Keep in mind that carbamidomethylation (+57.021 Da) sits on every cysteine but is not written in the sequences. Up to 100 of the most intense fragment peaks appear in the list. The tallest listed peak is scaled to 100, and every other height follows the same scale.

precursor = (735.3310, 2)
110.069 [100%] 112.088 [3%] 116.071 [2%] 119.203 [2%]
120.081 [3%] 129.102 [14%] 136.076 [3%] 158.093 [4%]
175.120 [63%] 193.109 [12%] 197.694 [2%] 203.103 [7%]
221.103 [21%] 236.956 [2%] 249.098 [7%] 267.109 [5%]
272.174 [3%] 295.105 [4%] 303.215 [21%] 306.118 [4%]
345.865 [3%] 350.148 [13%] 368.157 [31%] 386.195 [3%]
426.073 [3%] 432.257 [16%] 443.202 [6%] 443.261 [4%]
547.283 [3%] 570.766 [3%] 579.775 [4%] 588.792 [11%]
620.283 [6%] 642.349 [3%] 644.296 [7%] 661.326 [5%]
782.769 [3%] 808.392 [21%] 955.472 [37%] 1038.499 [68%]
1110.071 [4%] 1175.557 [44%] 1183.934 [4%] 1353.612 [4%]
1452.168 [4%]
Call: TEHM[Oxidation]FFNDEKR (99%)
Formula: C63H92N18O21S | Monoisotopic mass: 1468.6405 Da | Backbone bonds with an ion: 9 of 10 | Precursor neutral mass: 1468.647 Da
Explained peaks:
110.07 imm. H
112.09 imm. R-NH3
120.08 imm. F
158.09 y1-NH3
175.12 y1
203.10 a2
249.10 int EH-H2O
267.11 int EH
303.22 y2
350.15 b3-H2O
368.16 b3
432.26 y3
547.28 y4
620.28 y9^2
644.30 y5-NH3
661.33 y5
808.39 y6
955.47 y7
1038.50 y8-CH4SO
1175.56 y9-CH4SO

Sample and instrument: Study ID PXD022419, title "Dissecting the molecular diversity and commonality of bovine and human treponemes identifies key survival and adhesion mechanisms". The peptides result from digestion with trypsin. MS instrument: Q Exactive.